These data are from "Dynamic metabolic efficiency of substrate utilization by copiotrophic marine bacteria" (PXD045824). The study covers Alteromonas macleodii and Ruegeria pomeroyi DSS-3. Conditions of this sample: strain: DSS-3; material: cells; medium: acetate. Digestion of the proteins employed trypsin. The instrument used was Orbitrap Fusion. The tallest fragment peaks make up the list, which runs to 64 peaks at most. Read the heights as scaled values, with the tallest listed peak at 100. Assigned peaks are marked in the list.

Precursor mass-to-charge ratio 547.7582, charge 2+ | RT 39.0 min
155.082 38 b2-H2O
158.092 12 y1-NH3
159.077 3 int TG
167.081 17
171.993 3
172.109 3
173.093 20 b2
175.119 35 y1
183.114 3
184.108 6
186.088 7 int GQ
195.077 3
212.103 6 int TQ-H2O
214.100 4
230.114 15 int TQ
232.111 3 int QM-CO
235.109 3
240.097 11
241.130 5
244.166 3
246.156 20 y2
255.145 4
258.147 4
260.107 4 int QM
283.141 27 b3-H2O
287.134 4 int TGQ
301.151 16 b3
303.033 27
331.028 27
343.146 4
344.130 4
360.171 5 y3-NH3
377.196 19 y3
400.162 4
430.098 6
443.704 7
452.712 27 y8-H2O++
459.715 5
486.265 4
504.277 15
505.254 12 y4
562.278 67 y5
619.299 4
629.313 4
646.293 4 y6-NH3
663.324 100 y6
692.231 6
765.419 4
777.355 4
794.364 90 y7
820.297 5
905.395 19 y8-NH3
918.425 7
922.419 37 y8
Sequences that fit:
1. ATQMTGQMAR - very high
Monoisotopic mass: 1093.5008 Da
Matched intensity: 74%
Bond coverage: 8 of 9
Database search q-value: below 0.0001
From protein: Methyltransferase (SPO2750, Q5LPU9)
Protein positions: 331-340
Observed mass: 1093.502 Da
Residues the ladder does not order: A1-T2